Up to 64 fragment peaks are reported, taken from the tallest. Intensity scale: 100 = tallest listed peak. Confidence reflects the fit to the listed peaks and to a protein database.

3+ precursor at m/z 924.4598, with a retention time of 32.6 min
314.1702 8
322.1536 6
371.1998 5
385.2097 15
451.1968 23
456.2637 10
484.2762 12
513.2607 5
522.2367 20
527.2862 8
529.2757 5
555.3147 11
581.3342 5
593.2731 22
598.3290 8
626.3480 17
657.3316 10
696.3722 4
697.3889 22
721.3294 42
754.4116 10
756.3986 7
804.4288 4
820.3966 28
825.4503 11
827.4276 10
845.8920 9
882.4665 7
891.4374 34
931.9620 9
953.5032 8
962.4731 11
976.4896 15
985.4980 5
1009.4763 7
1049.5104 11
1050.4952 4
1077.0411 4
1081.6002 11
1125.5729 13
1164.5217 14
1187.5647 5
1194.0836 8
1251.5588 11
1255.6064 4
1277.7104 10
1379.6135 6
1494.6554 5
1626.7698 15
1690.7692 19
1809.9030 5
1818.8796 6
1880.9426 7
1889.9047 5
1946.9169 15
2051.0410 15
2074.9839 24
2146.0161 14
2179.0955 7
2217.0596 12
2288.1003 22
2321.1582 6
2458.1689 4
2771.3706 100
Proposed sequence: ALEAVAAAGAGAKPVDQSDSAAVQAAEM[+15.9949]R
P(correct): 0.99
Molecular formula: C114H191N35O43S
Calculated mass: 2770.3556 Da
Explained intensity: 91%
Bonds covered: 24 of 28
Measured neutral mass: 2770.358 Da
What each peak is:
314.1702,b3
322.1536,y2
385.2097,b4
451.1968,y3
484.2762,b5
522.2367,y4
529.2757,y5-CH4SO
555.3147,b6
593.2731,y5
626.3480,b7
657.3316,y6-CH4SO
697.3889,b8
721.3294,y6
754.4116,b9
756.3986,y7-CH4SO
804.4288,b18++
820.3966,y7
825.4503,b10
845.8920,y16++
882.4665,b11
891.4374,y8
931.9620,b21-H2O++
953.5032,b12
962.4731,y9
976.4896,b22++
1009.4763,y20++
1049.5104,y10
1081.6002,b13
1125.5729,b25++
1164.5217,y11
1187.5647,y12-CH4SO
1194.0836,y25++
1251.5588,y12
1277.7104,b15
1379.6135,y13
1494.6554,y14
1626.7698,y16-CH4SO
1690.7692,y16
1809.9030,b20
1818.8796,y17
1880.9426,b21
1889.9047,y18
1946.9169,y19
2051.0410,b23
2074.9839,y21
2146.0161,y22
2179.0955,b24
2217.0596,y23
2288.1003,y24
2321.1582,b26
2458.1689,y26
2771.3706,precursor

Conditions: Digestion enzyme: trypsin. The instrument was TripleTOF 5600.